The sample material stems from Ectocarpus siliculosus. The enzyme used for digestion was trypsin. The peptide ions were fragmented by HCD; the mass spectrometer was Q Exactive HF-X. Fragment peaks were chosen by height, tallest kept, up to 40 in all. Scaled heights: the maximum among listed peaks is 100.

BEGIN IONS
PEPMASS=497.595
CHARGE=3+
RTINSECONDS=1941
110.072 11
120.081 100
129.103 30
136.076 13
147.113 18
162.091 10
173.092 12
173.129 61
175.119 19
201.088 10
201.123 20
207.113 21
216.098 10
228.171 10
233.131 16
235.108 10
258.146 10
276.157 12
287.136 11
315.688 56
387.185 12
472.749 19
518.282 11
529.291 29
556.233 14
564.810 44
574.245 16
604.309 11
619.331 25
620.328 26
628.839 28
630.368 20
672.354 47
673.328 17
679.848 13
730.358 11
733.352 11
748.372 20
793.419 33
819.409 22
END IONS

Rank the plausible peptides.
FSQALAQDPTTRR
Match probability: 0.99
Not ruled out: none close

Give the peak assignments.
120.08 → imm F
175.12 → y1
207.11 → a2
216.10 → int(SQ)
235.11 → b2
287.14 → int(SQA)
315.69 → y5++
472.75 → y8++
529.29 → y9++
564.81 → y10++
620.33 → y11-NH3++
628.84 → y11++
630.37 → y5
672.35 → y12++
Another precursor seems to contribute: GKEDGSVAETLEEK, charge 3, m/z 497.91; its peaks: y1 147.11, y2 276.16, y4 518.28, b6 574.25, y5 619.33, y6 748.37, y7 819.41